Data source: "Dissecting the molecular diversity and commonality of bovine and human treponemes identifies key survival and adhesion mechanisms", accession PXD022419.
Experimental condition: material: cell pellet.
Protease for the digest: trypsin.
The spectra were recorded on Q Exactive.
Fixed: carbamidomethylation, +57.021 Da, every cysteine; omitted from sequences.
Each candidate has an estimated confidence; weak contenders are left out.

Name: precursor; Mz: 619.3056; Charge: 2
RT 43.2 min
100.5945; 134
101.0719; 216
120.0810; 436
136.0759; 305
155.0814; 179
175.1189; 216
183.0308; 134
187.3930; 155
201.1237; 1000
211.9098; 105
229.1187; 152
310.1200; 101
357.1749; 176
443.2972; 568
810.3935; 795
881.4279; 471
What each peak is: 175.1189: y(1) +R, 810.3935: y(7), 881.4279: y(8) +A, 229.1187: b(2) +DL, 357.1749: b(3) +Q, 201.1237: a(2), 101.0719: imm(Q), 136.0759: imm(Y)
Rank 1: DLQAYCAAGIR
Assignment confidence: probable, 90%
PTMs: only the fixed ones
Molecular formula: C52H84N16O17S
Theoretical neutral mass: 1236.5921 Da
Mass error: +3.7 ppm
Explained intensity: 65%
Backbone bonds with an ion: 4 of 10
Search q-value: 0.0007
Stretches of unproven order: D1-L2, Y5-I10